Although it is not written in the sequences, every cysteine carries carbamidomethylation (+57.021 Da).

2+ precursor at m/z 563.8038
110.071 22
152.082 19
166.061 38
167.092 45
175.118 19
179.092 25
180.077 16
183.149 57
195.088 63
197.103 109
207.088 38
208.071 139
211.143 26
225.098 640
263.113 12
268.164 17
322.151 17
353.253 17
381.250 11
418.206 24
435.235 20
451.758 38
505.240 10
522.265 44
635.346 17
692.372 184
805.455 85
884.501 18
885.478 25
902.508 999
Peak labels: 902.508 -> y8 | 225.098 -> b2 | 692.372 -> b7 | 197.103 -> a2 | 805.455 -> y7 | 183.149 -> int(PL-CO) | 522.265 -> y4 | 207.088 -> b2-H2O | 451.758 -> y8(2+) | 211.143 -> int(PL) | 885.478 -> y8-NH3 | 418.206 -> y3-NH3 | 110.071 -> immonium H | 435.235 -> b4 | 175.118 -> y1 | 884.501 -> y8-H2O | 322.151 -> b3 | 635.346 -> y5 | 268.164 -> int(PLG) | 381.250 -> int(PLGI) | 505.240 -> y4-NH3
Proposed sequence: SHPLGISPYR
Match probability: 0.99
Lower-ranked matches: none
Modifications: none | Elemental formula: C51H79N15O14 | Precursor mass error: -0.0 ppm | Backbone bonds with an ion: 7 of 9 | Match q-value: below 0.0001 | Observed mass: 1125.593 Da | Order not fixed by the main ion series: S1-H2, P8-Y9

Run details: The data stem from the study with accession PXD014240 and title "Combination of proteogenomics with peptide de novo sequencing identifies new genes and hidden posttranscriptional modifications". Taxonomy: Sordaria macrospora. Experimental condition: strain: R19027 (wild type); genotype: wild type; genome: PRJNA391581; material: mycelium; time: 7 days; medium: BMM liquid medium; method: trypsin digestion, pH 8. Cleaved with trypsin.